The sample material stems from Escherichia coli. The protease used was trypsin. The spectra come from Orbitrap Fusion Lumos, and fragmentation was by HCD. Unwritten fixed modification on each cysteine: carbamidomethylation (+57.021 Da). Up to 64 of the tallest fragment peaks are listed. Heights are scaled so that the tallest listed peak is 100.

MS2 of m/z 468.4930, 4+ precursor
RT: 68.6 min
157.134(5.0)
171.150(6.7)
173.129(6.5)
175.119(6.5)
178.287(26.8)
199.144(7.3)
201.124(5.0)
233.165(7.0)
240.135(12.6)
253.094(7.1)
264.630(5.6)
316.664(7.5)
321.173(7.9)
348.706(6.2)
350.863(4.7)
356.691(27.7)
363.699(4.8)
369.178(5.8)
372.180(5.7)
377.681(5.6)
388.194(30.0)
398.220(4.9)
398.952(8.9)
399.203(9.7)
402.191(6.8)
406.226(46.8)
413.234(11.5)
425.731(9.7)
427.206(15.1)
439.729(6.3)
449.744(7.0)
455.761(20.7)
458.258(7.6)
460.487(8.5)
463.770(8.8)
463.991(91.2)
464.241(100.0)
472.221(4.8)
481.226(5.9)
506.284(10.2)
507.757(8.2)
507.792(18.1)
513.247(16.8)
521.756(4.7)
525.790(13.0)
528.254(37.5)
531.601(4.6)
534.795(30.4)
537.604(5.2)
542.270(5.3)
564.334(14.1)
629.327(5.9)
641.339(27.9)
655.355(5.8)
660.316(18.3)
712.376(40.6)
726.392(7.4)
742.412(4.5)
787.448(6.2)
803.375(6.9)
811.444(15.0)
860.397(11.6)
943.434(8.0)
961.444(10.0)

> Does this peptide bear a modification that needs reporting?
The answer is yes: methylation on E6.

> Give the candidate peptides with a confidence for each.
FLHDFE[+14.0157]GTVVAITHDR
Confidence in the match: probable, 90%
Alternatives: nothing close

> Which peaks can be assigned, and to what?
464.241 precursor-NH3++++ | 463.991 precursor-H2O++++ | 406.226 y7++ | 712.376 y6 | 528.254 y4 | 534.795 y10++ | 641.339 y5 | 356.691 y6++ | 455.761 y8++ | 660.316 b5 | 513.247 b4 | 427.206 y3 | 811.444 y7 | 525.790 y10-H2O++ | 860.397 b7 | 506.284 y9++ | 961.444 b8 | 943.434 b8-H2O | 321.173 y5++ | 199.144 int VV | 253.094 int HD | 233.165 a2 | 803.375 b6 | 402.191 b6++ | 171.150 int VV-CO | 173.129 int TV-CO | 175.119 y1 | 481.226 b8++ | 264.630 y4++ | 537.604 y14+++ | 201.124 int TV | 398.220 b3 | 472.221 b8-H2O++ | 521.756 b9-H2O++

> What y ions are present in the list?
y1, y3, y4, y5, y6, y7, y8, y9, y10 and y14.